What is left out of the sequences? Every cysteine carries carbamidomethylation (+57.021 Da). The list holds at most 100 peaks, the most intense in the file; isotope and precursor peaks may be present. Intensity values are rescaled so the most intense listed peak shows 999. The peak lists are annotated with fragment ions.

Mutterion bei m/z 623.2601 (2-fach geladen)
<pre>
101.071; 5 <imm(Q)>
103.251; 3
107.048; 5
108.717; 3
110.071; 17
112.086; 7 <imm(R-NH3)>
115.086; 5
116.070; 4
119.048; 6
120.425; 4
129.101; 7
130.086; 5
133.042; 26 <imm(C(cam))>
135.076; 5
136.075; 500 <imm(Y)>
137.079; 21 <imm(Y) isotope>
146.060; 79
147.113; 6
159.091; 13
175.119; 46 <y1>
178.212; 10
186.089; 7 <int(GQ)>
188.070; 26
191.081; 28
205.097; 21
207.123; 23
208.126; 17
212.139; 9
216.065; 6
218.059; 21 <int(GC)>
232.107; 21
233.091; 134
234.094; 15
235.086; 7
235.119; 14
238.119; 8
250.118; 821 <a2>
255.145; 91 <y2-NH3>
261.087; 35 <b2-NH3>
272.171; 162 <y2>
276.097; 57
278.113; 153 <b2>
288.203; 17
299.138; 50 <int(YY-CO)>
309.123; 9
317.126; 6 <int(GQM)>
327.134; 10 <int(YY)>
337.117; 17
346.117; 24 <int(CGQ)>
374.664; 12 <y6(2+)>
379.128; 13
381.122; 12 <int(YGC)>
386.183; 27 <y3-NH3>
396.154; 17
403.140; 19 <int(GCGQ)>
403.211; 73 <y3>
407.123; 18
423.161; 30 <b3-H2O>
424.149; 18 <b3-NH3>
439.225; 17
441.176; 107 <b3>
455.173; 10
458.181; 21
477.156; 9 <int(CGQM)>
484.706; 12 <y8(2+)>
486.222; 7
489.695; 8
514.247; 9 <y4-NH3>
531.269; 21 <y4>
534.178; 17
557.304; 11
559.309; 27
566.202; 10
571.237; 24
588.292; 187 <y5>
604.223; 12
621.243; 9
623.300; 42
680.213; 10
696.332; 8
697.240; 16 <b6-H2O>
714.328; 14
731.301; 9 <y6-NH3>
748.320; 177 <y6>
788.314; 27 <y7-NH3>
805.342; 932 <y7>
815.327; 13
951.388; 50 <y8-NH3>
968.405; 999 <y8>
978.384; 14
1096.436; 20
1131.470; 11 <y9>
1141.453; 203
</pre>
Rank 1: NYYGCGQMPR, 99%
Mods: only the fixed ones | Precursor mass error: -0.8 ppm | Intensity explained: 81% | Cleavages seen: 9 of 9 | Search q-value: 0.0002

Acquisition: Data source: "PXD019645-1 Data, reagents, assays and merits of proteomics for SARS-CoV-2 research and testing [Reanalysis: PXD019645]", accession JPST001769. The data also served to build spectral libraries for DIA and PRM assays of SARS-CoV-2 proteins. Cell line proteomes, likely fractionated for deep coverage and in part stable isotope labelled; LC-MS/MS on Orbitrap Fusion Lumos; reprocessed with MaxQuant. The digest was prepared with trypsin. Which instrument? Orbitrap Fusion Lumos.